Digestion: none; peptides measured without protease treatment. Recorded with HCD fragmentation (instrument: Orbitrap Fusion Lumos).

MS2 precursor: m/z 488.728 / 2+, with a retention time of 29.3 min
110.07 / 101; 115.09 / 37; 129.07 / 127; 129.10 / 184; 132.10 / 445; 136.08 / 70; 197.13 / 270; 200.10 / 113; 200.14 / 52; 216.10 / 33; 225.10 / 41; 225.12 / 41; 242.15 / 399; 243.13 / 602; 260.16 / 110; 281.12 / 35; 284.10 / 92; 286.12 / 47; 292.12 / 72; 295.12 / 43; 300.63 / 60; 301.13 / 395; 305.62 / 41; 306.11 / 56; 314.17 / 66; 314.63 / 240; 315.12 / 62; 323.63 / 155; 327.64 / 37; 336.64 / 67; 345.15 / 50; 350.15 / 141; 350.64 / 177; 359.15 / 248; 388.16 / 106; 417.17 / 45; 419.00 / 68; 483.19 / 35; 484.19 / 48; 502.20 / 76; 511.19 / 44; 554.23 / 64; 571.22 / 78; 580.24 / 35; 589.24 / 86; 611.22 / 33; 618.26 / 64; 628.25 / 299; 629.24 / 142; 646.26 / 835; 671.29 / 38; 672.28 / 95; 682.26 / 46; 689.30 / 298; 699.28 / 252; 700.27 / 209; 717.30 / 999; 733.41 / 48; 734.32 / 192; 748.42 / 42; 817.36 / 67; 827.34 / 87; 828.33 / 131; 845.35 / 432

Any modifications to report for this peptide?
Modifications to report: none.

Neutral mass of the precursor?
Using (m/z − 1.00728) × 2, the mass is 975.441 Da.

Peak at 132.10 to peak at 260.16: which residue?
The peaks are 128.06 apart, matching glutamine (Q) with residue mass 128.06.

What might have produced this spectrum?
YHSNSGAQL
Confidence: high

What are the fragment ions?
110.07,imm H
129.07,internal GA
132.10,y_1
136.08,imm Y
200.10,internal AQ
216.10,internal SGA
225.10,internal HS
242.15,y_2-H2O
243.13,y_2-NH3
260.16,y_2
286.12,b_5-H2O++
295.12,b_5++
301.13,b_2
314.17,y_3-NH3
314.63,b_6-H2O++
315.12,b_6-NH3++
323.63,b_6++
350.15,b_7-H2O++
350.64,b_7-NH3++
359.15,b_7++
388.16,b_3
484.19,b_4-H2O
502.20,b_4
571.22,b_5-H2O
589.24,b_5
618.26,a_6
628.25,b_6-H2O
629.24,b_6-NH3
646.26,b_6
689.30,a_7
699.28,b_7-H2O
700.27,b_7-NH3
717.30,b_7
817.36,a_8
827.34,b_8-H2O
828.33,b_8-NH3
845.35,b_8

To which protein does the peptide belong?
Cip1-interacting zinc finger protein (CIZ1, Q9ULV3), residues 808 to 816.

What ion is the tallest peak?
The peak at m/z 717.30 is the ion b_7, which here means the first 7 residues (YHSNSGA), charge 1+.